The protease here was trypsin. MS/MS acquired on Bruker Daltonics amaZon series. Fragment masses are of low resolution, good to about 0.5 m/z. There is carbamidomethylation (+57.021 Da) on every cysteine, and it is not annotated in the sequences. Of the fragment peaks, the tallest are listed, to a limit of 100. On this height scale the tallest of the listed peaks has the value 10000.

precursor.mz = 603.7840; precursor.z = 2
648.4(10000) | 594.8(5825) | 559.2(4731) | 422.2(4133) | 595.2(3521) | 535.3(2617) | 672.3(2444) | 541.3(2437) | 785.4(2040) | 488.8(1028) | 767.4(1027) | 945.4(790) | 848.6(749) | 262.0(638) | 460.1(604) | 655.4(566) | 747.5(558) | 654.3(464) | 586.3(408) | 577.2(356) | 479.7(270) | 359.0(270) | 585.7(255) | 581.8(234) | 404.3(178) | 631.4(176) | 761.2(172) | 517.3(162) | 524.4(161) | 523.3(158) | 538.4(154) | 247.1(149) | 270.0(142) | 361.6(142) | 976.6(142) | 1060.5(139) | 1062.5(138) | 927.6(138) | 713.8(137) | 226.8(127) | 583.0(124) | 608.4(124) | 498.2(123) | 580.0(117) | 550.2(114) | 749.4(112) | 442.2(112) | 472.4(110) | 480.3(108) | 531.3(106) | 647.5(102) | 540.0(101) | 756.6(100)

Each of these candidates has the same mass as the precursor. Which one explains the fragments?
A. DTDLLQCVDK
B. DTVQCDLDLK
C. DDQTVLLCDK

It is C, DDQTVLLCDK. A count of matched b and y ions gives 4 for A, 1 for B and 15 for C.

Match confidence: 99%
Fragment assignments: 648.4 y5, 594.8 precursor-H2O++, 559.2 b5, 422.2 y3, 535.3 y4, 672.3 b6, 541.3 b5-H2O, 785.4 b7, 488.8 y8++, 767.4 b7-H2O, 945.4 b8, 848.6 y7, 262.0 y2, 460.1 b4, 655.4 b6-NH3, 747.5 y6, 654.3 b6-H2O, 479.7 y8-H2O++, 359.0 b3